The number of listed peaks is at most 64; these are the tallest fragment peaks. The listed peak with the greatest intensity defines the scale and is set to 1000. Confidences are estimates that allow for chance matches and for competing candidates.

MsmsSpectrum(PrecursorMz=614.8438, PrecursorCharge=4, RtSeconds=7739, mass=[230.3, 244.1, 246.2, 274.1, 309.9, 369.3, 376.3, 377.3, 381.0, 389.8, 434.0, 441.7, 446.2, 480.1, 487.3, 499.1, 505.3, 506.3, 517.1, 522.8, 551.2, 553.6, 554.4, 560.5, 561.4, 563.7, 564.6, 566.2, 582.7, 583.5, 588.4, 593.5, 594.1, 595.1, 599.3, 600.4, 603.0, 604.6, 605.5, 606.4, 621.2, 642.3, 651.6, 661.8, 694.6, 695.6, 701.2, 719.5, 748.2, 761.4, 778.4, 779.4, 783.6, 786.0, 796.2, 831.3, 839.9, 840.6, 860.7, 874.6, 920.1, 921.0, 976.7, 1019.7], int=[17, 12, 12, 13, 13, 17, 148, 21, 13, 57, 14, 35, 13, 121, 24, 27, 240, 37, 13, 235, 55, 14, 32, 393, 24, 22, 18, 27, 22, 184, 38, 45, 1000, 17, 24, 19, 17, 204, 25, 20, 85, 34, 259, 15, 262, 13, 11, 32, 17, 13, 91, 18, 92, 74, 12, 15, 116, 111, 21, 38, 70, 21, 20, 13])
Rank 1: [TMT6plex]-SWPHEK[TMT6plex]VDGALC[Carbamidomethyl]LEK[TMT6plex]
Probability: 0.99
Runners-up: none
Mods: a TMT 6/10/11-plex tag on the N-terminus, a TMT 6/10/11-plex tag on K6, carbamidomethylation on C12 and a TMT 6/10/11-plex tag on K15; Precursor error: -1.7 ppm; Explained intensity: 45%; Protein's organism: Rattus norvegicus; Precursor neutral mass: 2455.346 Da; Cleavage: one end was not made by the enzyme; Stretches of unproven order: S1-H4, E5-D8, G9-A10, C12-L13
Assigned peaks:
b11(3+)	560.5
b14(3+)	694.6
b13(3+)	651.6
y2	505.3
b10(3+)	522.8
y1	376.3
b8(3+)	480.1
b11(2+)	839.9
b10(2+)	783.6
y4	778.4
y4(2+)	389.8
y2 13C	506.3
y2-H2O	487.3
y11(2+)	860.7
y1 13C	377.3
y4 13C	779.4

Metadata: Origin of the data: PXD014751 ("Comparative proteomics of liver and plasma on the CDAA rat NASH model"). Sample from Rattus norvegicus. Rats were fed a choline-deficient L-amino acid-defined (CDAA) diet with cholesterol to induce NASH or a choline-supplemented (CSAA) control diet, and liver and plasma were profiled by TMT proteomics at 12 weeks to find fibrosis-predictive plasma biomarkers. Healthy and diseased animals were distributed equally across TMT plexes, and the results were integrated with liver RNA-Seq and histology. Experimental condition: strain: Han Wistar (RjHan:WI); time: 12 weeks on diet; diet: CDAA and CSAA animals mixed in one TMT plex. Peptides were generated by digestion with trypsin. The mass spectrometer used was Orbitrap Fusion Lumos, with CID as the fragmentation method. MS2 resolution: low (0.5 m/z tolerance).